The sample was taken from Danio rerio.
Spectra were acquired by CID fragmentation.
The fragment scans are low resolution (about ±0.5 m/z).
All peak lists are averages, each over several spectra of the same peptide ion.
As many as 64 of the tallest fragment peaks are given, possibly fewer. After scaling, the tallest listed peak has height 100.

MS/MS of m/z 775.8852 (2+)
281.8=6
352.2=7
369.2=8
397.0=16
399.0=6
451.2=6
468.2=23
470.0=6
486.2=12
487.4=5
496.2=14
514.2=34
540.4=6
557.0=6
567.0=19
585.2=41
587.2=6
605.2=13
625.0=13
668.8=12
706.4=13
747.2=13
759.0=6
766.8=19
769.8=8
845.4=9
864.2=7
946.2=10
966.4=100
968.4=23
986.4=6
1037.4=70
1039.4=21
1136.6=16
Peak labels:
  605.2 y5+
  706.4 y6+
  966.4 y8+
  1037.4 y9+
  1136.6 y10+
  668.8 y12++
  514.2 b5+
  585.2 b6+
  845.4 b8+
  587.2 y5-H2O+
  397.0 b4-H2O+
  496.2 b5-H2O+
  986.4 b10-NH3+
  486.2 a5+
  766.8 prec-H2O++
Peptide: DVSLVAPYTGC[Carbamidomethyl]NVR - confident, 99%
Chemical formula: C66H107N19O22S; Share of listed intensity explained: 66%; Backbone bonds with an ion: 6 of 13